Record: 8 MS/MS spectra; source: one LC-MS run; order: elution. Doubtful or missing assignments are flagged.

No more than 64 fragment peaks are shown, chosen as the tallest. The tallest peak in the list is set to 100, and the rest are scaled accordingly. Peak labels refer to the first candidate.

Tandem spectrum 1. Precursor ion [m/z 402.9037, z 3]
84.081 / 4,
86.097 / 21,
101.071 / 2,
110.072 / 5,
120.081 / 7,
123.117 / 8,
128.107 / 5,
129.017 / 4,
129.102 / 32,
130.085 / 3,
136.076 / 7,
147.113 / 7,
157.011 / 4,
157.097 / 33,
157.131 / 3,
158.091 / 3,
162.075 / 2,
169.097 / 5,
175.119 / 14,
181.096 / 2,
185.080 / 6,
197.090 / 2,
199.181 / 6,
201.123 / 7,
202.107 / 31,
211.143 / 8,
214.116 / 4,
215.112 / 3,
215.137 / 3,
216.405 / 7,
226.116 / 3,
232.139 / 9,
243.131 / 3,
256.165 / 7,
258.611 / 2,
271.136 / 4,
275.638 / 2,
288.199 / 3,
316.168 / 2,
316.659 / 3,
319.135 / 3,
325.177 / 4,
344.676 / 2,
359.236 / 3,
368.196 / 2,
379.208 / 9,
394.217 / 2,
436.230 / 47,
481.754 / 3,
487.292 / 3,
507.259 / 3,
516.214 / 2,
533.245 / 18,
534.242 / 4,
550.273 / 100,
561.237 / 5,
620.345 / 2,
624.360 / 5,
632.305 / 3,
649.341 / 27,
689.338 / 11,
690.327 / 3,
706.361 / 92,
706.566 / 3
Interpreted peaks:
imm L/I: 86.097
y1+: 175.119
a2+: 199.181
imm H: 110.072
y4+: 487.292
y2+: 288.199
y3+: 359.236
y1-NH3+: 158.091
y8-H2O++: 481.754
y6-NH3++: 368.196
imm Q: 101.071
Assignment: LLEVQHQALR
Reliability: good
Other contenders: n/a

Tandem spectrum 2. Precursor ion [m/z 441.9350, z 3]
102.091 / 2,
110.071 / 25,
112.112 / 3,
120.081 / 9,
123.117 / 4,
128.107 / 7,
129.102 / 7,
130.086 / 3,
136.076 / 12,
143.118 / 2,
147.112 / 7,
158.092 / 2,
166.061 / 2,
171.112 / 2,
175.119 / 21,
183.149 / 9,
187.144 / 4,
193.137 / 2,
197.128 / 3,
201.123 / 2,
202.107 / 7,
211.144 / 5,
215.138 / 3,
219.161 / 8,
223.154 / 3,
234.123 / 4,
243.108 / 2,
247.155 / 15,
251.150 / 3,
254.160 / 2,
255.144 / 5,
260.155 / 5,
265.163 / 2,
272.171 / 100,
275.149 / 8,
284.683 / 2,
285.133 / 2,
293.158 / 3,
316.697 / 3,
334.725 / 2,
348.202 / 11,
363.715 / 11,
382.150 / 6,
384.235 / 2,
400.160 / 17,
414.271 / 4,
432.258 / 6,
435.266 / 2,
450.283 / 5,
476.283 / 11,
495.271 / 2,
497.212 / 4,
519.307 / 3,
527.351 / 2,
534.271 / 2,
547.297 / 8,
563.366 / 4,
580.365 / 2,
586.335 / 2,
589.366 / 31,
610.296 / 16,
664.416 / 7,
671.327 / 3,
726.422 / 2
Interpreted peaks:
imm Y: 136.076
imm F: 120.081
b4+: 547.297
y1-H2O+: 129.102
y1+: 147.112
y5+: 664.416
y3+: 450.283
y4+: 563.366
y1-NH3+: 130.086
a4+: 519.307
b3+: 384.235
Assignment: IRNYLTIFRK
Reliability: good
Other contenders: n/a

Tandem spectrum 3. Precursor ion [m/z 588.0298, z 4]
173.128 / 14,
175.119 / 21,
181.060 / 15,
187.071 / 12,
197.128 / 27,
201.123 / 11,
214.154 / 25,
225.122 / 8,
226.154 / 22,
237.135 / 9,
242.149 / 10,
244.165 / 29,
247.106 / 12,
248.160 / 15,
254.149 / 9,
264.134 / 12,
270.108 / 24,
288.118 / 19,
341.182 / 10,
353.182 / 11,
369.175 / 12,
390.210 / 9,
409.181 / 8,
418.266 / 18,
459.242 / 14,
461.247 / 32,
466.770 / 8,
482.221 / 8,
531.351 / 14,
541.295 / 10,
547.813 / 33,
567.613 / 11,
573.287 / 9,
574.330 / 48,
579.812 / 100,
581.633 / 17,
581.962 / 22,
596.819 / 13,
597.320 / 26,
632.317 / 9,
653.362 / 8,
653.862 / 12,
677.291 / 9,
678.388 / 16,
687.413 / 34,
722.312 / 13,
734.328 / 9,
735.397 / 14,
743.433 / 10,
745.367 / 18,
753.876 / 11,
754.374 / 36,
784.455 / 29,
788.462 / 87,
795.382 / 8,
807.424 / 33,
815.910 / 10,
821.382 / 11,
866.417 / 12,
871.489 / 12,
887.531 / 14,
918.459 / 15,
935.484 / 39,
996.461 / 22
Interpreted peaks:
y1+: 175.119
b8+: 866.417
y11-NH3++: 677.291
b6+: 632.317
b7+: 795.382
Assignment: RVGTMSYALQAEMNHFHSNR
Reliability: tentative
Other contenders: n/a

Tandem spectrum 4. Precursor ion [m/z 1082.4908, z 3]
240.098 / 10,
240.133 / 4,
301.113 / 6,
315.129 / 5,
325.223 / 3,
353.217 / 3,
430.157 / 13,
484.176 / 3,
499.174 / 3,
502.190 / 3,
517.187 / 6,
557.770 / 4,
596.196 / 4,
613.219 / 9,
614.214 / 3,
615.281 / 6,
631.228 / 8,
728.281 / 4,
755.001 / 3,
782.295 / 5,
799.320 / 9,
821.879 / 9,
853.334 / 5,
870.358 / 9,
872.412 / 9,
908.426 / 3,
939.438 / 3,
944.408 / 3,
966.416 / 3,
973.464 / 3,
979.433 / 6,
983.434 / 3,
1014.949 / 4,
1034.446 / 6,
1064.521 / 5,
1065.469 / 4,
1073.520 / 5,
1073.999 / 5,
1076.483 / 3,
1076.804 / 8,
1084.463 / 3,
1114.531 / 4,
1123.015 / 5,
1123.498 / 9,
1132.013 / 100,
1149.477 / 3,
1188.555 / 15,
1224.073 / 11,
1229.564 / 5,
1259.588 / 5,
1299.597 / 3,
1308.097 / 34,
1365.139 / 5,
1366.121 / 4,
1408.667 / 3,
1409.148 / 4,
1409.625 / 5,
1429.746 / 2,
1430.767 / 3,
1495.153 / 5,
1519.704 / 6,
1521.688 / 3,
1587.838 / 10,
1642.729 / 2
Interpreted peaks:
y19++: 1132.013
y23++: 1308.097
y20++: 1188.555
b4+: 430.157
y21++: 1224.073
b2-H2O+: 240.098
y13++: 821.879
y19-NH3++: 1123.498
b9+: 870.358
b6-H2O+: 613.219
b8+: 799.320
b6+: 631.228
precursor-NH3+++: 1076.804
b5+: 517.187
y9++: 615.281
y16++: 979.433
internal QGD: 301.113
b9-NH3+: 853.334
b8-NH3+: 782.295
b3+: 315.129
y9+: 1229.564
y22++: 1259.588
y24++: 1365.139
y19-H2O++: 1123.015
y17++: 1014.949
internal PAA: 240.133
b7+: 728.281
y8+: 1114.531
y8++: 557.770
y25++: 1408.667
y23-NH3++: 1299.597
precursor-H2O+++: 1076.483
b6-NH3+: 614.214
internal PAAI: 353.217
b5-H2O+: 499.174
b10+: 983.434
b10-NH3+: 966.416
y13+: 1642.729
Assignment: (ac)-SQGDSNPAAIPHAAEDIQGDDRWMSQHNR
Reliability: good
Other contenders: n/a

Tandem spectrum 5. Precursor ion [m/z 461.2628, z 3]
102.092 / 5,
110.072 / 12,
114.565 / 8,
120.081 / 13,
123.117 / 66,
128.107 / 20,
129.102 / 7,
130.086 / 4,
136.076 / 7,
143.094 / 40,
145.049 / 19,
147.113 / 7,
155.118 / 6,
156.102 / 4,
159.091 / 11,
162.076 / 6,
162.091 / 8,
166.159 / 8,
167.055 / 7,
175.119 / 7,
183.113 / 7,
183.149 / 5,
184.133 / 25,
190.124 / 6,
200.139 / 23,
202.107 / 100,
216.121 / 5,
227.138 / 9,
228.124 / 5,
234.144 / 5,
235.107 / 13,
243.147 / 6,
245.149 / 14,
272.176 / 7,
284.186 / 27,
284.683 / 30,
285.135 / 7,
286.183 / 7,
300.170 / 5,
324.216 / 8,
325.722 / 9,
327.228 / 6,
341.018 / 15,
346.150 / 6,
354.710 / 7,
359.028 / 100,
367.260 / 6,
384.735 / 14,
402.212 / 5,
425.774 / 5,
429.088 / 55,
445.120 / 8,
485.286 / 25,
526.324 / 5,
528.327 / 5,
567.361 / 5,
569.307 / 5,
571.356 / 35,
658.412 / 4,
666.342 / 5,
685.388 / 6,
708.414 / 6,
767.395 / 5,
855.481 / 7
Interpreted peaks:
y5+: 571.356
a2+: 200.139
imm F: 120.081
imm H: 110.072
imm W: 159.091
y1+: 175.119
y6++: 354.710
y7+: 855.481
y5++: 286.183
y6+: 708.414
y9-NH3++: 569.307
Assignment: NLWLFHPIVSR
Reliability: good
Other contenders: n/a

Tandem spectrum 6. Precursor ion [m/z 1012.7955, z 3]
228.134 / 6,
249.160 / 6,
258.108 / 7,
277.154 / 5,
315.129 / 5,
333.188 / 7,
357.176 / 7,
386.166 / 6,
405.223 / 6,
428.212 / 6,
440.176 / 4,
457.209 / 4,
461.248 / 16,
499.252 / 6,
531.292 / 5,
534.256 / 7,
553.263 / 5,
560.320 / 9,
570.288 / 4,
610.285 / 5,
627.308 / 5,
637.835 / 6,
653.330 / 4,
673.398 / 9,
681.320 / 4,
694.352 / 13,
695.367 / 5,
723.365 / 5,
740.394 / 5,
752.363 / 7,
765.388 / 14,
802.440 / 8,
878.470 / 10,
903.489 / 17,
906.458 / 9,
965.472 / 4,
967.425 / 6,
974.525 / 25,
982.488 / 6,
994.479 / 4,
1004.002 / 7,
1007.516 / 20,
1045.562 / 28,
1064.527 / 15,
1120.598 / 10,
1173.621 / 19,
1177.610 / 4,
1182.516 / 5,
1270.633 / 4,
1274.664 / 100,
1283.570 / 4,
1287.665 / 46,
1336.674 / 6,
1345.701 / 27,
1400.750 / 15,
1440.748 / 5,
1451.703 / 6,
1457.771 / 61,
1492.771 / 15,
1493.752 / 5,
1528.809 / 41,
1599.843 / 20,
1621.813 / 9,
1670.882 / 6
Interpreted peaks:
y9+: 1007.516
y7+: 765.388
y6+: 694.352
y8+: 878.470
y10+: 1120.598
y13+: 1451.703
b8+: 967.425
y12+: 1336.674
y5+: 531.292
b10+: 1182.516
b11+: 1283.570
Assignment: NAYARDEFTNTC(cam)AADSEIELAYADVAR
Reliability: good
Other contenders: n/a
Probable second peptide in the scan: YLQEFAPLGTGGGLYHFR, 2+, precursor 1013.52. Ions: b2+ 277.154, b4+ 534.256, b5+ 681.320, b6+ 752.363, y8+ 906.458, y10+ 1064.527, y11+ 1177.610, y12+ 1274.664, y13+ 1345.701, y14+ 1492.771, y15+ 1621.813

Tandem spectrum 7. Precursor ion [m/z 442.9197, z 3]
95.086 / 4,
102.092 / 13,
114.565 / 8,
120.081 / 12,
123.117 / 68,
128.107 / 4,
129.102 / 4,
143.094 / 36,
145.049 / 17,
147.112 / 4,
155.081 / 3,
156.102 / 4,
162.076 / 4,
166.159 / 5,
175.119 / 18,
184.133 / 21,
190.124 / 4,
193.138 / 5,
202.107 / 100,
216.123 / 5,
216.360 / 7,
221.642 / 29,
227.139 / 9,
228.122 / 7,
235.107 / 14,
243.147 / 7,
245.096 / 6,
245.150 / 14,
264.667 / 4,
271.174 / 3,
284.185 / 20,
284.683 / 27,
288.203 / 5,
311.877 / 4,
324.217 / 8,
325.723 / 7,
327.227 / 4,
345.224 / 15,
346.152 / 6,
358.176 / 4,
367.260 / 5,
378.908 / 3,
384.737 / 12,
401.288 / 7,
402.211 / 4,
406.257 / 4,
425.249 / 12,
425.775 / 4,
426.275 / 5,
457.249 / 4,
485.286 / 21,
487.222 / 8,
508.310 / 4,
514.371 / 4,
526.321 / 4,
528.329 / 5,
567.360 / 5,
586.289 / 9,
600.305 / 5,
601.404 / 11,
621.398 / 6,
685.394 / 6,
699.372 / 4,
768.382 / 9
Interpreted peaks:
y4++: 221.642
y1+: 175.119
y3+: 345.224
y4-NH3+: 425.249
b5+: 586.289
y2+: 288.203
b4+: 457.249
b6+: 699.372
y5++: 271.174
Assignment: VPM(ox)LELSVPGIR
Reliability: firm
Other contenders: n/a

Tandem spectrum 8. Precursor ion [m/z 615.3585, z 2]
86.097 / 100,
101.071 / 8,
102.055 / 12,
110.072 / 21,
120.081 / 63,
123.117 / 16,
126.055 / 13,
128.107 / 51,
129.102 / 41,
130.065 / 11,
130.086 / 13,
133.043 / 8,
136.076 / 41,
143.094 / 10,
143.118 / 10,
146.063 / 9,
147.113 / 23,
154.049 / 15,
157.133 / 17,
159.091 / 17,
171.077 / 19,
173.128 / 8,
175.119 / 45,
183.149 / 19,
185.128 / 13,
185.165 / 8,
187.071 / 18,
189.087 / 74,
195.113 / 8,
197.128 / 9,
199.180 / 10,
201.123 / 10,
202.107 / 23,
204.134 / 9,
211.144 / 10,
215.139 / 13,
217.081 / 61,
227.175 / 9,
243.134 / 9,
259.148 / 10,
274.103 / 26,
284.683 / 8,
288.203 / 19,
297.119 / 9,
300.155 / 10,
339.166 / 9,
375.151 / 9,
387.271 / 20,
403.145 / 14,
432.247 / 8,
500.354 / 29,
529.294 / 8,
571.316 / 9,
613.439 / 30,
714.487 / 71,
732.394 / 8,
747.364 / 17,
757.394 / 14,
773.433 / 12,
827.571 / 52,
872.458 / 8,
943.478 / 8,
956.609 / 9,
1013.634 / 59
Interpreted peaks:
imm L/I: 86.097
a2+: 189.087
y6+: 714.487
b2+: 217.081
y9+: 1013.634
y7+: 827.571
y1+: 175.119
y5+: 613.439
y4+: 500.354
b3+: 274.103
y3+: 387.271
y2+: 288.203
internal EG: 187.071
b4+: 403.145
internal LT: 215.139
imm E: 102.055
internal GEL: 300.155
internal LL-CO: 199.180
a4+: 375.151
internal EL: 243.134
internal LT-H2O: 197.128
y8+: 956.609
internal LL: 227.175
Assignment: SEGELTLLVLR
Reliability: firm
Other contenders: n/a

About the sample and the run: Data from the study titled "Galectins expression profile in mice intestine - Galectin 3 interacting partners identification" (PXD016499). Sampled organism(s): Mus musculus. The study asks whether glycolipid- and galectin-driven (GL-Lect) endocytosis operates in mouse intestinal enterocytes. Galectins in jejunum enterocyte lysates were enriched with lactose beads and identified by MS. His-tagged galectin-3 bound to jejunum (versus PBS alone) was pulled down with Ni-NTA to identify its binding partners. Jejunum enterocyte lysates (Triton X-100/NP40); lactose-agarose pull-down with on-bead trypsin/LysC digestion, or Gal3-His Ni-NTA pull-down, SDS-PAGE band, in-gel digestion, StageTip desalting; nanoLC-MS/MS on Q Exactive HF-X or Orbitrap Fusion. Experimental condition: strain: C57BL/6; material: jejunum enterocytes. Cleaved with trypsin. Ion dissociation was performed by HCD.